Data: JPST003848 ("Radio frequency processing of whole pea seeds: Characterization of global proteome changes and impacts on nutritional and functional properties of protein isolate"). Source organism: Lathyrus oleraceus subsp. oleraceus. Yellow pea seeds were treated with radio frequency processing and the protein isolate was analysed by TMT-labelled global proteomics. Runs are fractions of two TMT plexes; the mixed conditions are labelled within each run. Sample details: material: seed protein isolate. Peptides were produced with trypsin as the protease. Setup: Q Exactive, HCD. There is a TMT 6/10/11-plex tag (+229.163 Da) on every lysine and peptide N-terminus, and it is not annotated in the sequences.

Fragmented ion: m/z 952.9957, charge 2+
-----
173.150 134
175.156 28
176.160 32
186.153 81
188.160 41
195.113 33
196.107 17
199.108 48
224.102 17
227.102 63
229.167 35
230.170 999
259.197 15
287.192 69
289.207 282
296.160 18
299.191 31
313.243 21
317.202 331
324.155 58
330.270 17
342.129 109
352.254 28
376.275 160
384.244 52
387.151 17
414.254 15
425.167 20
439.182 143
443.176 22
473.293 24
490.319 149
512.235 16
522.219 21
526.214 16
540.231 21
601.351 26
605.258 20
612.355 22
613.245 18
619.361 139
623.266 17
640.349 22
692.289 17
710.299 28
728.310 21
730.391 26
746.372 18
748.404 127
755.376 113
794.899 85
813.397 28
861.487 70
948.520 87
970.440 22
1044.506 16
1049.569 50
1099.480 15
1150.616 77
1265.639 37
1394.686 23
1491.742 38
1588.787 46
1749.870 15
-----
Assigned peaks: y1 +K (376.275) | y2 +N (490.319) | y3 +E (619.361) | y4 +E (748.404) | y5 +L (861.487) | y6 +S (948.520) | y7 +T (1049.569) | y8 +T (1150.616) | y9 +D (1265.639) | y10 +E (1394.686) | y11 +P (1491.742) | y11(2+) (746.372) | y12 +P (1588.787) | y12(2+) (794.899) | b1 +S (317.202) | b2 +P (414.254) | b4 +PE (640.349) | b5 +D (755.376) | b8 +TTS (1044.506) | y2-17 (473.293) | y3-18 (601.351) | y4-18 (730.391) | a1 (289.207) | a4 (612.355) | PP internal (195.113) | PE-28 internal (199.108) | PE internal (227.102) | PPE internal (324.155) | PED internal (342.129) | PPED internal (439.182) | PEDT internal (443.176) | PPEDT internal (540.231) | whole tag (230.170)
Candidate: SPPEDTTSLEENK (confidence 99%)
Modified residues: only the fixed ones
Molecular formula: C75[13C]8H135N17[15N]2O31
Mass error: -0.6 ppm
Bonds covered: 12 of 12
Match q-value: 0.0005
Protein match: Poly [ADP-ribose] polymerase (KIW84_074439, A0A9D4VTX5)
Residues: 727-739
Taxon: Pisum sativum
Precursor neutral mass: 1903.977 Da
Order not shown by the fragments: none